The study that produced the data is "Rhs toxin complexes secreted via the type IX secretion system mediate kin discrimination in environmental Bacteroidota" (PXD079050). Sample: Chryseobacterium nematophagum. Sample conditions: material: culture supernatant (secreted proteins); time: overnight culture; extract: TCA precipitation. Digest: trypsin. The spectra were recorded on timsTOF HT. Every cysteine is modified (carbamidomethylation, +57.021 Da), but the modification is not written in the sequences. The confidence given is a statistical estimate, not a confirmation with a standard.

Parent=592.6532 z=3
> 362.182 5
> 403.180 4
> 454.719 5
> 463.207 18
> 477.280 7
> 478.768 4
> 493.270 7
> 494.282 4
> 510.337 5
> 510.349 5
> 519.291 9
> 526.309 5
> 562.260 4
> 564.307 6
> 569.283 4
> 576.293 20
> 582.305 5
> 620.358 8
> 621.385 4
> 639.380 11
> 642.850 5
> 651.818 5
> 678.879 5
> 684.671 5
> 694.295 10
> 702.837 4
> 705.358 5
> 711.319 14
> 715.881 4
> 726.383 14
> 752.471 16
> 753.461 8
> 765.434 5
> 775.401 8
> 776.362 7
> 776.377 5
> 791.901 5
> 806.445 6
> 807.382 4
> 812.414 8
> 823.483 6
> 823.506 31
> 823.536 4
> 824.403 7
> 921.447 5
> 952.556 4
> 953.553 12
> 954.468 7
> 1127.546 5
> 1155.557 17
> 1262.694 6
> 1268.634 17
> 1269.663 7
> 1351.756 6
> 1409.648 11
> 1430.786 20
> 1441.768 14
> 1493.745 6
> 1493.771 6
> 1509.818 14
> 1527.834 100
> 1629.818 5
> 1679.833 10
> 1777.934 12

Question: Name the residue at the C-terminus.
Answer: Lysine, i.e. K.

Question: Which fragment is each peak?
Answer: 510.337 (y4); 639.380 (y5); 752.471 (y6); 823.506 (y7); 952.556 (y8); 1430.786 (y12); 715.881 (y12++); 1527.834 (y13); 711.319 (b6); 824.403 (b7); 569.283 (b10++); 1629.818 (b14); 1509.818 (y13-H2O); 694.295 (b6-NH3); 807.382 (b7-NH3); 463.207 (internal PHNN)

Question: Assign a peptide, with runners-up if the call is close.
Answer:
#1 TFPHNNLEALEHILK 0.99

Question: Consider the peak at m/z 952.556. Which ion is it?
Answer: m/z 952.556 = y8; the last 8 residues (EALEHILK), charge 1+.